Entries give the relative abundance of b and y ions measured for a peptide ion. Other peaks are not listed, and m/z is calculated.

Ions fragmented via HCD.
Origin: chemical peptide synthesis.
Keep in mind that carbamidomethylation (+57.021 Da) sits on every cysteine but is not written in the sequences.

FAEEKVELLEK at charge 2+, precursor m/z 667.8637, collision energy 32
147.11 / 63.0 <y1>
219.11 / 84.0 <b2>
276.16 / 39.0 <y2>
348.16 / 28.0 <b3>
389.24 / 20.0 <y3>
417.21 / 5.0 <b7++>
429.77 / 5.0 <y7++>
473.75 / 31.0 <b8++>
477.20 / 28.0 <b4>
494.29 / 9.0 <y8++>
502.32 / 23.0 <y4>
530.29 / 8.0 <b9++>
558.81 / 30.0 <y9++>
594.33 / 72.0 <y10++>
605.29 / 18.0 <b5>
631.37 / 32.0 <y5>
704.36 / 17.0 <b6>
730.43 / 67.0 <y6>
833.40 / 18.0 <b7>
858.53 / 100.0 <y7>
946.49 / 29.0 <b8>
987.57 / 71.0 <y8>
1059.57 / 20.0 <b9>
1116.61 / 39.0 <y9>
1187.65 / 10.0 <y10>
1188.61 / 11.0 <b10>

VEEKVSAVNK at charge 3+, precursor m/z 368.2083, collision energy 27
131.08 / 3.2 <y2++>
147.11 / 30.2 <y1>
216.13 / 3.2 <y4++>
229.12 / 20.6 <b2>
261.16 / 57.1 <y2>
336.68 / 3.2 <b6++>
358.16 / 3.2 <b3>
360.22 / 22.2 <y3>
373.23 / 27.0 <y7++>
431.26 / 22.2 <y4>
437.75 / 22.2 <y8++>
486.26 / 14.3 <b4>
502.27 / 50.8 <y9++>
518.29 / 100.0 <y5>
617.36 / 65.1 <y6>
743.39 / 6.3 <b7>
745.46 / 19.0 <y7>
842.46 / 3.2 <b8>

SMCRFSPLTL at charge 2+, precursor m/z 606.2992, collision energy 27
132.10 / 10.0 <y1>
219.08 / 2.0 <b2>
233.15 / 63.0 <y2>
385.16 / 3.0 <b6++>
433.69 / 22.0 <b7++>
443.29 / 17.0 <y4>
490.23 / 14.0 <b8++>
530.32 / 2.0 <y5>
535.21 / 4.0 <b4>
540.75 / 46.0 <b9++>
682.28 / 7.0 <b5>
769.31 / 60.0 <b6>
833.49 / 2.0 <y7>
979.45 / 100.0 <b8>
993.52 / 11.0 <y8>
1080.50 / 18.0 <b9>

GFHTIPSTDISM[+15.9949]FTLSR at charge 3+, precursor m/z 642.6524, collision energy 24
175.12 / 9.0 <y1>
262.15 / 23.0 <y2>
312.18 / 3.0 <y5++>
327.17 / 2.0 <b6++>
342.16 / 6.0 <b3>
375.24 / 22.0 <y3>
385.70 / 10.0 <y6++>
421.21 / 4.0 <b8++>
429.21 / 39.0 <y7++>
443.20 / 9.0 <b4>
476.28 / 54.0 <y4>
478.73 / 44.0 <b9++>
485.75 / 12.0 <y8++>
535.27 / 17.0 <b10++>
543.27 / 2.0 <y9++>
556.29 / 62.0 <b5>
578.79 / 18.0 <b11++>
593.79 / 4.0 <y10++>
623.35 / 76.0 <y5>
637.31 / 14.0 <y11++>
652.30 / 10.0 <b12++>
685.83 / 12.0 <y12++>
725.84 / 5.0 <b13++>
740.37 / 5.0 <b7>
742.38 / 2.0 <y13++>
770.39 / 45.0 <y6>
776.36 / 5.0 <b14++>
832.90 / 2.0 <b15++>
841.42 / 7.0 <b8>
857.42 / 100.0 <y7>
956.45 / 67.0 <b9>
970.50 / 8.0 <y8>
1069.53 / 21.0 <b10>
1085.53 / 8.0 <y9>
1156.56 / 6.0 <b11>
1303.60 / 4.0 <b12>

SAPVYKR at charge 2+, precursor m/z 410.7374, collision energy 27
159.08 / 7.0 <b2>
175.12 / 3.0 <y1>
331.70 / 100.0 <y5++>
367.22 / 3.0 <y6++>
466.28 / 14.0 <y3>
565.35 / 8.0 <y4>
662.40 / 24.0 <y5>

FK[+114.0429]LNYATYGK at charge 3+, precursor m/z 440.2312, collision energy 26
147.11 / 9.0 <y1>
204.13 / 29.0 <y2>
234.63 / 8.0 <y4++>
270.14 / 5.0 <y5++>
367.20 / 27.0 <y3>
390.21 / 9.0 <b2>
390.71 / 4.0 <b5++>
468.25 / 100.0 <y4>
503.30 / 7.0 <b3>
539.28 / 47.0 <y5>
617.34 / 37.0 <b4>
702.35 / 15.0 <y6>
780.40 / 33.0 <b5>
816.39 / 4.0 <y7>